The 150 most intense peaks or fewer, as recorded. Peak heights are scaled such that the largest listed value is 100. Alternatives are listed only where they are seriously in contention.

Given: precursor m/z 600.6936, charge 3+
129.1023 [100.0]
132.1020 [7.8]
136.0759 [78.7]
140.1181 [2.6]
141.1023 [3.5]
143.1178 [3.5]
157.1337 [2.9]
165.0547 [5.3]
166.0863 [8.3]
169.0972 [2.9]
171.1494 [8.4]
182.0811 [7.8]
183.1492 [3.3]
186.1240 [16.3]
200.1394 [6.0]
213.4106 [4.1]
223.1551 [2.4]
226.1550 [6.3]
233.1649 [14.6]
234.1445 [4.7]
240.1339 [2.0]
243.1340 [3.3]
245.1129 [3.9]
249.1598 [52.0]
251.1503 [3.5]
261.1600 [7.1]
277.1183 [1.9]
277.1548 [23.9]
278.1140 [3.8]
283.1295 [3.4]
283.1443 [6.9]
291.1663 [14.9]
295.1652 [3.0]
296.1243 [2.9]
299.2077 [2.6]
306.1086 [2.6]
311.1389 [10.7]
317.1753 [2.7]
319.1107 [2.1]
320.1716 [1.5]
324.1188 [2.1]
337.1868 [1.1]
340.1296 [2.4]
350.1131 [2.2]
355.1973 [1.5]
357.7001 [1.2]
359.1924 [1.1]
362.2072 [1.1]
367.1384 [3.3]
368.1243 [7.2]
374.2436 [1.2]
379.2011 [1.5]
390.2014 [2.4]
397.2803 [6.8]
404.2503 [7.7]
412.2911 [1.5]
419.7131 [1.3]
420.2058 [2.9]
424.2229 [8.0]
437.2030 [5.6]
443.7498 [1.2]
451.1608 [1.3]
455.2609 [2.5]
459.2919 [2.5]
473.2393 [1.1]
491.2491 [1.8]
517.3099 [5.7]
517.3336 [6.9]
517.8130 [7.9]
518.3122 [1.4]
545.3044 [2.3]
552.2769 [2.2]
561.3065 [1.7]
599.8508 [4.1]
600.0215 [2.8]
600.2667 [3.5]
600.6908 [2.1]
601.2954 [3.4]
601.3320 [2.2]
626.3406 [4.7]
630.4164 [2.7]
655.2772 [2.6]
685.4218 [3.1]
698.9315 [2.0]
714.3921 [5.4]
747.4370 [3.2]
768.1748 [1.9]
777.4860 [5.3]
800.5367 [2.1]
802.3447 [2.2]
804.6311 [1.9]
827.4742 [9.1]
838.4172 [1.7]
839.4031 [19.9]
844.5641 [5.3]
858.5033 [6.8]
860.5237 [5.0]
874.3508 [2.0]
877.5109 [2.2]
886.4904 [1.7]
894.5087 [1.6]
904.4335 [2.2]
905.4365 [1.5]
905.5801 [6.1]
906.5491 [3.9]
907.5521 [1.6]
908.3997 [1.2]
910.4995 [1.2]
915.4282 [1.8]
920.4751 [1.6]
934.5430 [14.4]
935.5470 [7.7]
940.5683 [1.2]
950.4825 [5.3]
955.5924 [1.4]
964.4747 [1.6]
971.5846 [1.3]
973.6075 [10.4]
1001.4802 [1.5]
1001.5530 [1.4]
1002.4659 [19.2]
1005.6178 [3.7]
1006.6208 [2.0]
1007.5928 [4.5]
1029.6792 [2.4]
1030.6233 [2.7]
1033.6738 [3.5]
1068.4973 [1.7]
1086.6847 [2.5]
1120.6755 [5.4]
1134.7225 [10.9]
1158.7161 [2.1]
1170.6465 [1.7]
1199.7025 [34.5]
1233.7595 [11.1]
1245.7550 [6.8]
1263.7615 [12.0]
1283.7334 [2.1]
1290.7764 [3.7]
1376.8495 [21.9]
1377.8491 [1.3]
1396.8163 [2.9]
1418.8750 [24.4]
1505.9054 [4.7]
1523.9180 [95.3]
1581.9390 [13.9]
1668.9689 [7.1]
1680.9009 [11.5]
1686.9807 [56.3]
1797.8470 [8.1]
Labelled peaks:
234.14: y2 +KS
291.17: y3 +G
404.25: y4 +I
517.33: y5 +L
630.42: y6 +L
777.49: y7 +F
905.58: y8 +K
1033.67: y9 +K
1134.72: y10 +T
1263.76: y11 +E
1376.85: y12 +I
1523.92: y13 +F
1686.98: y14 +Y
277.15: b2 +IY
424.22: b3 +F
1170.65: b9
1283.73: b10 +L
1396.82: b11 +L
1245.76: y11-H2O
1505.91: y13-H2O
1668.97: y14-H2O
249.16: a2
600.69: precursor+++
186.12: int(GK)
233.16: int(FI-CO)
243.13: int(IE)
261.16: int(FI)
283.14: int(YF-CO)
299.21: int(IGK)
311.14: int(YF)
359.19: int(ETK)
374.24: int(FLL)
390.20: int(FIE)
397.28: int(LLIG)
412.29: int(LIGK)
491.25: int(FIET)
136.08: immonium Y
1377.85: y12 13C
Match: IYFIETKKFLLIGKS (0.99)
Modified residues: none | Formula: C89H142N18O21 | Calculated mass: 1799.0597 Da | Error: -0.4 ppm | Protein match: Interleukin-7 receptor subunit alpha (IL7R, P16871) | Species: Homo sapiens | Observed mass: 1799.059 Da | Order taken from the database: K14-S15
Looks chimeric with: ERPFLAILGGAKVADKI/3 at m/z 600.02, with y1 132.10, b6 714.39, b7 827.47, y9 858.50, y10 971.58

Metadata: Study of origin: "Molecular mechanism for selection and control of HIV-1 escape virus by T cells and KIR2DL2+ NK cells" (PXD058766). The study covers Homo sapiens and Human immunodeficiency virus 1. The sample: strain: CD4.221-C*12:02; material: B lymphoblastoid cells; treatment: HIV-1 NL4-3 PolV472A infection; genotype: virus Pol V472A mutant; time: 3 days post infection; extract: HLA class I peptides (W6/32 immunoprecipitation); fraction: even fraction pool. These are peptides measured without any protease digest. These spectra were measured on Q Exactive HF.